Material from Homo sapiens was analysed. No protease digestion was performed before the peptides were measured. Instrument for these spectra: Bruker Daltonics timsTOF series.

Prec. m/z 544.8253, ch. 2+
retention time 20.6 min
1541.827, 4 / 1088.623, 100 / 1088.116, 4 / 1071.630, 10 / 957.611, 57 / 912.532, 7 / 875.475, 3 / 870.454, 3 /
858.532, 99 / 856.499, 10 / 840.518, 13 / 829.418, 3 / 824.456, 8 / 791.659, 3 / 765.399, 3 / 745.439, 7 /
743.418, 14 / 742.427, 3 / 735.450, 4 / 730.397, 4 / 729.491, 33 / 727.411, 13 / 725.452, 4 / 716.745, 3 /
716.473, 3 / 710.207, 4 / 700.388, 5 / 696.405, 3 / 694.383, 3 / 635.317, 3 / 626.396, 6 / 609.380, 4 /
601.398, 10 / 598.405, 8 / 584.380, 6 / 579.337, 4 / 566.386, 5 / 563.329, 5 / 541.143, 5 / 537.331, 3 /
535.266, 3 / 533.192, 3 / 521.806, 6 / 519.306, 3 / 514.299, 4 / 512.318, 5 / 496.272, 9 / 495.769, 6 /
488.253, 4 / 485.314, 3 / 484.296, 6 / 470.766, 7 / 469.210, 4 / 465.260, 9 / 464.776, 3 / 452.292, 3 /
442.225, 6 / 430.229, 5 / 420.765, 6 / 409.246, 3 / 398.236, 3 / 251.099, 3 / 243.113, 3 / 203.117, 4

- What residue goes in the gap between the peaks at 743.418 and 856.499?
  Peak-to-peak difference 113.081; matches leucine or isoleucine (L/I), residue mass 113.084.

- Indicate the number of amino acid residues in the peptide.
  The peptide has 9 residues.

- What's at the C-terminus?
  Leucine or isoleucine, symbol L/I.

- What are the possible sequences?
  1) MVEKRVLTL	firm, 99%

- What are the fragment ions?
  a2 at 203.12, y7-H2O++ at 420.77, b8-NH3++ at 470.77, b4 at 488.25, y5 at 601.40, y6 at 729.49, b6 at 743.42, y7-H2O at 840.52, b7 at 856.50, y7 at 858.53, y8 at 957.61

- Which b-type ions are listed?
  b4, b6 and b7.